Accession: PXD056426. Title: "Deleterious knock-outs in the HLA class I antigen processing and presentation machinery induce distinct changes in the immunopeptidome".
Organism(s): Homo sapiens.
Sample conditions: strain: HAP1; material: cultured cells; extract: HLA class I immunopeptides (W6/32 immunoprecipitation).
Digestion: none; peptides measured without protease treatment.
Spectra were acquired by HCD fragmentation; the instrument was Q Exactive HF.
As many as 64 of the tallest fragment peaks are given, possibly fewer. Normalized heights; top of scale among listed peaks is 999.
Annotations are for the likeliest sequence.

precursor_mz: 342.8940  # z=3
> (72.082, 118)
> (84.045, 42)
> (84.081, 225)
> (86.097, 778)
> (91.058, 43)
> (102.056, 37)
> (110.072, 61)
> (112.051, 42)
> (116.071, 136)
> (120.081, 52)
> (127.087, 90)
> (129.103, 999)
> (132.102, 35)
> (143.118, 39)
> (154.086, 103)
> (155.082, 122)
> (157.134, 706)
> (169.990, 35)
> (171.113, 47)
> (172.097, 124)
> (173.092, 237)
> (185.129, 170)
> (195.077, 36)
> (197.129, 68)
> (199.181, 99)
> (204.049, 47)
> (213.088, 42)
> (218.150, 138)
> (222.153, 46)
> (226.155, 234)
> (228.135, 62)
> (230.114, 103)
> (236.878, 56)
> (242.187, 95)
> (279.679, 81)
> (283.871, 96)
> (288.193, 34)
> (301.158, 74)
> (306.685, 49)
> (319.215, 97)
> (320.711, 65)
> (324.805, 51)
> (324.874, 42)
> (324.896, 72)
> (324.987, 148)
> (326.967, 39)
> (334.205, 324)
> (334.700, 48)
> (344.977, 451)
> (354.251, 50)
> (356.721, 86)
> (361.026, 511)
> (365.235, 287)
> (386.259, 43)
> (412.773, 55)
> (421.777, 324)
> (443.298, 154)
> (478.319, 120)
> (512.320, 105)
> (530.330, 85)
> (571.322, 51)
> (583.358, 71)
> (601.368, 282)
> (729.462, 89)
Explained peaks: y2 (218.15), y4 (443.30), y4++ (222.15), y5 (530.33), y6 (601.37), y7 (729.46), y7++ (365.24), y8++ (421.78), y9++ (478.32), y9+++ (319.22), b2 (185.13), y5-H2O (512.32), y6-H2O (583.36), y7-NH3++ (356.72), y8-H2O++ (412.77), a2 (157.13), internal-PKK (354.25), immonium K-NH3 (84.08), immonium L/I (86.10)
Putative peptide: ALLKASPKKA (0.99)
Elemental formula: C47H87N13O12
Cleavages seen: 7 of 9
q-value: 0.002
Protein: Large ribosomal subunit protein eL14 (RPL14, P50914)